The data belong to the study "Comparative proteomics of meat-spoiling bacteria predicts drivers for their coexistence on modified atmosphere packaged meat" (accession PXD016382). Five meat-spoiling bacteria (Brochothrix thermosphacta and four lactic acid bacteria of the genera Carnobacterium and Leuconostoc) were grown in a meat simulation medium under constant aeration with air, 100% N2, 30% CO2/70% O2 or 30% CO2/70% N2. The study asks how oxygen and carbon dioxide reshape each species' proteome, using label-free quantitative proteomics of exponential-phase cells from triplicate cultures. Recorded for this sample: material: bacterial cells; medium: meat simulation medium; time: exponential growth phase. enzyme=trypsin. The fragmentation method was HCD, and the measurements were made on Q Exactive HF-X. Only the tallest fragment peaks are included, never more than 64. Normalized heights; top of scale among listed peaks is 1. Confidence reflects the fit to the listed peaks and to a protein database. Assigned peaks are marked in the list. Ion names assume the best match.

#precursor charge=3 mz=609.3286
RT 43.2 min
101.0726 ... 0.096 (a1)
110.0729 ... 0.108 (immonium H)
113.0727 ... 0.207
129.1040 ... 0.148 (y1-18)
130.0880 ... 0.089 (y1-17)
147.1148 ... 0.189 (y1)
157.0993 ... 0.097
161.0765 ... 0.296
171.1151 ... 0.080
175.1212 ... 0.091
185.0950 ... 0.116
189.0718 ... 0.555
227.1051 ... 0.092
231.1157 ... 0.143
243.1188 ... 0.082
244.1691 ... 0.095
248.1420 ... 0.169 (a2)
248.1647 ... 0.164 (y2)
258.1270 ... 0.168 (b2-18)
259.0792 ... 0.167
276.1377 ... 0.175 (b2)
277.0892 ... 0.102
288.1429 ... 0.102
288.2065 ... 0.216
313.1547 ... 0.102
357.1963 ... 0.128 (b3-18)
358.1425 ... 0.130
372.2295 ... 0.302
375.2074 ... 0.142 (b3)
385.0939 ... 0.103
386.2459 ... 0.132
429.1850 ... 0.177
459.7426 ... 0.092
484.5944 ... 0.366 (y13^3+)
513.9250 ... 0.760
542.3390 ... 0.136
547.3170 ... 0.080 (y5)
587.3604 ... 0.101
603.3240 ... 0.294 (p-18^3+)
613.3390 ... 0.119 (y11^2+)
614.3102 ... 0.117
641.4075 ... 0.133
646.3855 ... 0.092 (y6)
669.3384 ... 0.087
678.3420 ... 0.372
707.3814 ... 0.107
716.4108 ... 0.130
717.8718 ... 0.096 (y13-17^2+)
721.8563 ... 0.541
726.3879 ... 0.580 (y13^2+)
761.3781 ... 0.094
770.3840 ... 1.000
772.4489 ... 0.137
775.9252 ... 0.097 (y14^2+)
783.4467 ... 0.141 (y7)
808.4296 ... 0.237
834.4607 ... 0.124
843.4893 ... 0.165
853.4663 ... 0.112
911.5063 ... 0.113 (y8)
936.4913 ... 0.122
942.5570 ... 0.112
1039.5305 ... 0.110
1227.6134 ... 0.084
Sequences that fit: {"QFVPENTVQHVDAITK": "very high"}
Elemental formula: C81H128N22O26
Calculated monoisotopic mass: 1824.9370 Da
Error: +14.7 ppm
Matched intensity: 30%
Bonds covered: 9 of 15
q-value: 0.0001
Protein: ADP-ribosylglycohydrolase (C122C_1388, A0A9Q3XUQ1)
Protein positions: 80-95
Organism: Leuconostoc gasicomitatum
Neutral mass: 1824.964 Da
Order taken from the database: Q1-F2, P4-E5, N6-V8, D12-I14
Likely co-fragmented peptide: GMVPSGASTGEHEAVELR, charge 3, m/z 609.64; its peaks: y1 175.1212, b2 189.0718, b3 288.1429, y2 288.2065, y5 587.3604, y7 853.4663, y9 1039.5305, y11 1227.6134